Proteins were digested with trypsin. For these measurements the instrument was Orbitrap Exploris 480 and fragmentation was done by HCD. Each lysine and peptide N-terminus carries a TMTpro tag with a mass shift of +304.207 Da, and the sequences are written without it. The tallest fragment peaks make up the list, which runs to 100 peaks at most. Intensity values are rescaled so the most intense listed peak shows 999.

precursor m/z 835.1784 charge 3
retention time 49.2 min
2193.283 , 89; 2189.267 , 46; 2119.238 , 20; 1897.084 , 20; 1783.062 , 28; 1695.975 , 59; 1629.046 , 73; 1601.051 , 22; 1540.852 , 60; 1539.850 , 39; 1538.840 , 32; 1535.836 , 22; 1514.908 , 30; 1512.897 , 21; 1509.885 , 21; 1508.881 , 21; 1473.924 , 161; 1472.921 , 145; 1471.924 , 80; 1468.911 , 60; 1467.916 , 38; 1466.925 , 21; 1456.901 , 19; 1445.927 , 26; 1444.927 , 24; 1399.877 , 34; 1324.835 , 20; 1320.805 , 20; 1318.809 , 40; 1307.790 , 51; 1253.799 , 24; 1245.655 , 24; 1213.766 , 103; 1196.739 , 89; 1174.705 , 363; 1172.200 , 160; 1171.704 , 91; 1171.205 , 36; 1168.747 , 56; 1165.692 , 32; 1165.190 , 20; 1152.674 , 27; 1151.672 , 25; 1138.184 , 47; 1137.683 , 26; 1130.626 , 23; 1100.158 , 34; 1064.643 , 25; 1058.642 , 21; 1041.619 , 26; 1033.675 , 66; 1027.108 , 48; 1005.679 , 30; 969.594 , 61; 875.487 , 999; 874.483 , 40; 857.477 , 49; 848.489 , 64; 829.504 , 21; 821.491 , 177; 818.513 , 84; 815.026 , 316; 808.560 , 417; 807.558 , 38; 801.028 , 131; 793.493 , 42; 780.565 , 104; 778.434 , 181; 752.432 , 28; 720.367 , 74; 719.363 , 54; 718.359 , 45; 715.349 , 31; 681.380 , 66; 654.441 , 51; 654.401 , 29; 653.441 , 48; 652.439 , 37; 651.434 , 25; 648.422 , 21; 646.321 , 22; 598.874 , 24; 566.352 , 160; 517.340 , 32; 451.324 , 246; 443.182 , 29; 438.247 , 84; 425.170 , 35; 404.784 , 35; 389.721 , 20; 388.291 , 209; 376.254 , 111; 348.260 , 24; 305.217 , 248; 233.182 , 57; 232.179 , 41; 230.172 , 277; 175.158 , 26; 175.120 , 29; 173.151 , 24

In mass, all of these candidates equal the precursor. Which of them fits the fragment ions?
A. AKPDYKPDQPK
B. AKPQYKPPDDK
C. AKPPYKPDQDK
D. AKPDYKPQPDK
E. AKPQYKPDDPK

B; AKPQYKPPDDK. Compare the matched b and y ions: 9 for A, 23 for B, 10 for C, 11 for D and 20 for E.

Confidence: 0.99
Interpreted peaks:
- y5, 875.487
- b2, 808.560
- b6^2, 815.026
- cleaved tag, 305.217
- y1, 451.324
- y4, 778.434
- int. KPQY, 821.491
- y2, 566.352
- b1, 376.254
- a2, 780.565
- b5, 1196.739
- y5^2, 438.247
- b6, 1629.046
- y3, 681.380
- b4, 1033.675
- y9^2, 848.489
- b9^2, 969.594
- y9, 1695.975
- a5, 1168.747
- y6, 1307.790
- y5-18, 857.477
- b10^2, 1027.108
- b2^2, 404.784
- int. PPDD, 425.170
- b4^2, 517.340
- a4, 1005.679
- y6^2, 654.401
- y10^2, 1064.643
- a1, 348.260
- b5^2, 598.874
- a6, 1601.051
- p-17^3, 829.504
- y4^2, 389.721